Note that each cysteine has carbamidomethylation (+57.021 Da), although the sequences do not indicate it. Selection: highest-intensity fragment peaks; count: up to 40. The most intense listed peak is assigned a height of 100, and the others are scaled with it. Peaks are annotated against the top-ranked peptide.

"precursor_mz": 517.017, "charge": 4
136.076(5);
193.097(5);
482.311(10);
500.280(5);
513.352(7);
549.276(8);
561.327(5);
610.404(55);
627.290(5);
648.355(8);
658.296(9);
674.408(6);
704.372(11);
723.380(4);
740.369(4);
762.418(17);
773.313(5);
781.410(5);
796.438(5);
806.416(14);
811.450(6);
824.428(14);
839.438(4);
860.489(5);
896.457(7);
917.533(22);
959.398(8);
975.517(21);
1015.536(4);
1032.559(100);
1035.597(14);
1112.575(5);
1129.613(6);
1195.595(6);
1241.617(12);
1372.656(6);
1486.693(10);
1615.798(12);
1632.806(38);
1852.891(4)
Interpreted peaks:
- y5, 658.296
- y6, 773.313
- y7, 959.398
- y13, 1632.806
- y15, 1852.891
- b12++, 704.372
- y13-NH3, 1615.798
- Imm-Y, 136.076
Call: LVGYPGRLHLWDHEMNK
P(correct): 90%
PTMs: none; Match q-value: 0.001; Source protein: Exostosin-2 (EXT2, Q93063); Neutral mass: 2064.039 Da

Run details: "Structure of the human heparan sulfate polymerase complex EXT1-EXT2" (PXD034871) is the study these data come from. Sampled organism(s): Homo sapiens. Experimental condition: strain: FreeStyle 293-F; material: purified recombinant protein complex (EXT1-EXT2); genotype: co-expression of N-terminally truncated EXT1 and EXT2 (His-tagged, secreted); extract: in-gel trypsin digest. Enzymatic digestion was performed using trypsin. The instrument was Q Exactive.